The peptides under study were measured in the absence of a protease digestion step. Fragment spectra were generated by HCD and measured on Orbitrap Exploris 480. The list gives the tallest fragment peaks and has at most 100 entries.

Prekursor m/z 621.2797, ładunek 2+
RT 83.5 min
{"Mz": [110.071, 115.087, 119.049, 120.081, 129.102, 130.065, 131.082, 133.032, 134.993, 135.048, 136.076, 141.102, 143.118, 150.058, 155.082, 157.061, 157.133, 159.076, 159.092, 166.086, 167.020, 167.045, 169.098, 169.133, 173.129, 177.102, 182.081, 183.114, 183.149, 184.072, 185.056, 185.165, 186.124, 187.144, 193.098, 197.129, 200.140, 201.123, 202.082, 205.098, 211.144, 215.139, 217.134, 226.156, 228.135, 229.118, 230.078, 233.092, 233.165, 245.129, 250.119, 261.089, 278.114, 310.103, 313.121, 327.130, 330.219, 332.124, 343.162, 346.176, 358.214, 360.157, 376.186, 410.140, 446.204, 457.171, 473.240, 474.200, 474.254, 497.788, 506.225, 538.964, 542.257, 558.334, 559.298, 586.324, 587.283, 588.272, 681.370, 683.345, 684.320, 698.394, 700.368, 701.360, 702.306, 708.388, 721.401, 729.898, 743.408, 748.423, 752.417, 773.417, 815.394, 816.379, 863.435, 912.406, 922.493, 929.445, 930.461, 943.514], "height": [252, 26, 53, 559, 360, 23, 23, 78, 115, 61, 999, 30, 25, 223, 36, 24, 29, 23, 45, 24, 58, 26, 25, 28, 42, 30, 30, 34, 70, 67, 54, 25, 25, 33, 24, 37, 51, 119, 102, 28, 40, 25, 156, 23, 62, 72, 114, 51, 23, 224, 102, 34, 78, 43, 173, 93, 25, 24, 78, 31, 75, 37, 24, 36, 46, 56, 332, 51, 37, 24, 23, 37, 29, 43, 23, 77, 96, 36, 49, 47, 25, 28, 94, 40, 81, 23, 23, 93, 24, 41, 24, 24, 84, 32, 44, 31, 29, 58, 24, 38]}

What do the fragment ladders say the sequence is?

Converting the precursor at m/z 621.2797 (2+) to neutral mass gives 1240.545 Da.

The b ions, taken from the N-terminus, build up from a proton (1.007):
b2 230.078: +229.071 = a gap, perhaps D + N
b3 327.130: +97.052 = P
b4 474.200: +147.070 = F
b5 587.283: +113.083 = L/I
b6 702.306: +115.023 = D
b7 815.394: +113.088 = L/I
b8 929.445: +114.051 = N
Interval from the last b ion to the full peptide (MH+ less H2O): 294.10 = a gap, perhaps F + M(+15.99), or M + Y

Together the steps give {229.071}PFLDLN{294.10}, with each open stretch written as its mass. L = Leu or Ile.

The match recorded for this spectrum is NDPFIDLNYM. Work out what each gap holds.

ND accounts for the 229.071 gap (calc. 229.070).
YM accounts for the 294.10 gap (calc. 294.104).
Total: 1240.543 Da calculated, 1240.545 Da from the precursor.

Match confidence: 99%
Peaks accounted for: 150.058 y1, 313.121 y2, 230.078 b2, 327.130 b3, 474.200 b4, 587.283 b5, 702.306 b6, 815.394 b7, 929.445 b8, 410.140 y3-NH3, 310.103 b3-NH3, 457.171 b4-NH3, 912.406 b8-NH3, 202.082 a2, 446.204 a4, 343.162 DLN internal, 358.214 PFI internal, 360.157 DPF internal, 376.186 FID internal, 473.240 DPFI internal, 506.225 DLNY internal, 586.324 PFIDL internal, 700.368 PFIDLN internal, 120.081 immonium F, 136.076 immonium Y